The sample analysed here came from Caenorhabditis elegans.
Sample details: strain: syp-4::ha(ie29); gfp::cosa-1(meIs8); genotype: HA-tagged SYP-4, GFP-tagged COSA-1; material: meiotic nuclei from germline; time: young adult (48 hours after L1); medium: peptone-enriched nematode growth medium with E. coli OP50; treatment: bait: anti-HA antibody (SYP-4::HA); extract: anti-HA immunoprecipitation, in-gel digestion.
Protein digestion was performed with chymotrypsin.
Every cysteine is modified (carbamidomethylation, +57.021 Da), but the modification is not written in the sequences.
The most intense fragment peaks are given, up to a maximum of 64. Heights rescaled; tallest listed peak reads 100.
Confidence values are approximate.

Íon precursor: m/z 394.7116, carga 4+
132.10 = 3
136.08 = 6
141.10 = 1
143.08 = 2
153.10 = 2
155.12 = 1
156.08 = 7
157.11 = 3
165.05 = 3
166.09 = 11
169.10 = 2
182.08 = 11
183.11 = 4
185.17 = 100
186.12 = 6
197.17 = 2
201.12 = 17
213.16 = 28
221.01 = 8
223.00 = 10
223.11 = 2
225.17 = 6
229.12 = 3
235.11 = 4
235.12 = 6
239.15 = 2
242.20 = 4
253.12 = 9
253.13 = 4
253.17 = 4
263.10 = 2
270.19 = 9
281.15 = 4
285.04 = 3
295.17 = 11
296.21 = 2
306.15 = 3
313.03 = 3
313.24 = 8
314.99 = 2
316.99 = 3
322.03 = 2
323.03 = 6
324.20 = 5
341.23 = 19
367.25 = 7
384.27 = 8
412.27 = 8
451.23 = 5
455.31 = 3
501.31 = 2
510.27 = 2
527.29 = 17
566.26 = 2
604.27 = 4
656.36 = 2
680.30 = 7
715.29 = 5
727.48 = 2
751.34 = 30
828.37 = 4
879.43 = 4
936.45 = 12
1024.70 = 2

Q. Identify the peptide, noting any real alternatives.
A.
  RLAADIGKANDREF - confident

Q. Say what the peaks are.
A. 166.09 -> y1 | 451.23 -> y3 | 566.26 -> y4 | 680.30 -> y5 | 751.34 -> y6 | 879.43 -> y7 | 936.45 -> y8 | 270.19 -> b2 | 341.23 -> b3 | 412.27 -> b4 | 527.29 -> b5 | 253.17 -> b2-NH3 | 324.20 -> b3-NH3 | 510.27 -> b5-NH3 | 242.20 -> a2 | 313.24 -> a3 | 384.27 -> a4